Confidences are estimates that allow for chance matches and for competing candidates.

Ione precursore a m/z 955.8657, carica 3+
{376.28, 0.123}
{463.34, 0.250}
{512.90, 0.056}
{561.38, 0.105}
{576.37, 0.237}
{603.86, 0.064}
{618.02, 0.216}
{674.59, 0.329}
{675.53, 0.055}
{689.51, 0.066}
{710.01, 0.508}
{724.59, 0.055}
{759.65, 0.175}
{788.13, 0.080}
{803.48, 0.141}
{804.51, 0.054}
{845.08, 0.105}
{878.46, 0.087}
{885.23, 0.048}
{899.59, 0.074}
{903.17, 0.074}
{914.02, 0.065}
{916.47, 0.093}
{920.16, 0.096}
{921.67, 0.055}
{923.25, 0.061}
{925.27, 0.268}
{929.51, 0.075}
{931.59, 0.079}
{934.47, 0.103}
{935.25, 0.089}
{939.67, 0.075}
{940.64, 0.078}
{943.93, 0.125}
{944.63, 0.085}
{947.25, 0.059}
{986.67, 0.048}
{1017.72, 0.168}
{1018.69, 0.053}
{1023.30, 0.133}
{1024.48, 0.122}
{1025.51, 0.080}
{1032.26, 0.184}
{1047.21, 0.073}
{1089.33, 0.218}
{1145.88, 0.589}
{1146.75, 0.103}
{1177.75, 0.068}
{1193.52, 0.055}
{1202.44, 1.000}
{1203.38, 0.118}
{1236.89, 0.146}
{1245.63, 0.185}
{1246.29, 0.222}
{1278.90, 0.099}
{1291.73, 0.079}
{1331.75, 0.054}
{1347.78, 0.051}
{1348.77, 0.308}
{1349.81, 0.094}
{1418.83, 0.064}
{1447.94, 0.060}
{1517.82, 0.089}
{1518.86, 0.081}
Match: (+229.16)-HLDSDLNPLLAVGNC(+57.02)TLNLLSK(+229.16) (high, 99%)
Modified residues: a TMT 6/10/11-plex tag on the N-terminus, carbamidomethylation on C15 and a TMT 6/10/11-plex tag on K22
Molecular formula: C120[13C]8H215N31[15N]2O38S
Calculated monoisotopic mass: 2864.5836 Da
Matched intensity: 71%
Bond coverage: 14 of 21
Protein match: Aldehyde oxidase 1 (Aox1, Q9Z0U5)
Species: Rattus norvegicus
Peak annotations: 376.28 is y1, 463.34 is y2, 512.90 is b7(2+), 561.38 is b8(2+), 576.37 is y3, 618.02 is b9(2+), 674.59 is b10(2+), 689.51 is y4, 710.01 is b11(2+), 724.59 is y11(2+), 759.65 is b12(2+), 788.13 is b13(2+), 803.48 is y5, 804.51 is y5 isotope, 845.08 is b14(2+), 899.59 is y6-17, 921.67 is y15(2+), 925.27 is b15(2+), 1017.72 is y7, 1018.69 is y7 isotope, 1032.26 is b17(2+), 1089.33 is b18(2+), 1145.88 is b19(2+), 1177.75 is y8, 1202.44 is b20(2+), 1236.89 is b21-18(2+), 1245.63 is b21(2+), 1291.73 is y9, 1331.75 is y10-17, 1347.78 is b10, 1348.77 is y10, 1349.81 is y10 isotope, 1418.83 is b11, 1447.94 is y11, 1517.82 is b12

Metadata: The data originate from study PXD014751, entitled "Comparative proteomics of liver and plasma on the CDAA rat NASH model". The material is from Rattus norvegicus. Sample conditions: strain: Han Wistar (RjHan:WI); time: 12 weeks on diet; diet: CDAA and CSAA animals mixed in one TMT plex. The enzyme used for digestion was trypsin. Spectra were recorded on Orbitrap Fusion Lumos using CID fragmentation. Fragment tolerance: 0.5 m/z.